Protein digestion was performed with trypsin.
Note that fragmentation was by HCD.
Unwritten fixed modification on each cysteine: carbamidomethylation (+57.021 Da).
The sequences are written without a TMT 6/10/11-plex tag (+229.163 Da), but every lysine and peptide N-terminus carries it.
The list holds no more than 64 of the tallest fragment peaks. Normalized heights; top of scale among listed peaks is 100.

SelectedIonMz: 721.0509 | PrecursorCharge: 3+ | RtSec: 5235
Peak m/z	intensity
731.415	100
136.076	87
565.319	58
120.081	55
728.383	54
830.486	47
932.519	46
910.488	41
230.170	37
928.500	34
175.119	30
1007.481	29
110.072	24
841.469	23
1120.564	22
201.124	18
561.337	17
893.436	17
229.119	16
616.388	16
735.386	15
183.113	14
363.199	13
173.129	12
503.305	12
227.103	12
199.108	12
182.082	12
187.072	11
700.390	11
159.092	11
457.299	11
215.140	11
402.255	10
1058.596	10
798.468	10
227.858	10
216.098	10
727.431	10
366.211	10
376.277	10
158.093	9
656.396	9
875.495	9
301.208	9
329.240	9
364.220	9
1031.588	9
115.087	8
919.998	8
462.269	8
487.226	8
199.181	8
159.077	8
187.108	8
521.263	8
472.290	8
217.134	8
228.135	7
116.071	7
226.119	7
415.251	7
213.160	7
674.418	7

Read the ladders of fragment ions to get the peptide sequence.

The neutral mass of the precursor (m/z 721.0509, 3+) is 2160.131 Da.

y ions: C-terminus first, starting mass water plus a proton (19.018):
y1 182.082: +163.064 = Y
y(n) 521.263: +339.181 = an unassigned stretch
y(n) 893.436: +372.173 = a mass that would fit W + W
y(n) 1007.481: +114.045 = N
y(n) 1120.564: +113.083 = L/I
Mass difference, last y ion to MH+: 1040.57 = an unassigned stretch

b ladder, starting at 1.007 for a proton, read from the N-terminus:
b1 301.208: +300.201 = A with the terminal +229.16
b2 402.255: +101.047 = T
b3 565.319: +163.064 = Y
b4 728.383: +163.064 = Y
b5 841.469: +113.086 = L/I
b6 928.500: +87.031 = S

Given the precursor mass, the b ion at 928.500 and the y ion at 1120.564 break bonds that are 113.08 apart: L/I

What the steps support is ATYYLSLLN[gap 372.173][gap 339.181]Y; they leave the rest open. L is written for L/I.

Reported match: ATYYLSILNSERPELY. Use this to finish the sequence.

SER accounts for the 372.173 gap (calc. 372.176).
PEL accounts for the 339.181 gap (calc. 339.179).
Whole peptide: calculated 2160.131 Da, measured 2160.131.

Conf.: 99%
Annotation:
136.08: imm(Y)
565.32: b3
728.38: b4
910.49: b6-18
230.17: tag ion
928.50: b6
1007.48: y8
841.47: b5
1120.56: y9
893.44: y7
182.08: y1
700.39: a4
402.26: b2
301.21: b1
487.23: internal NSER
521.26: y4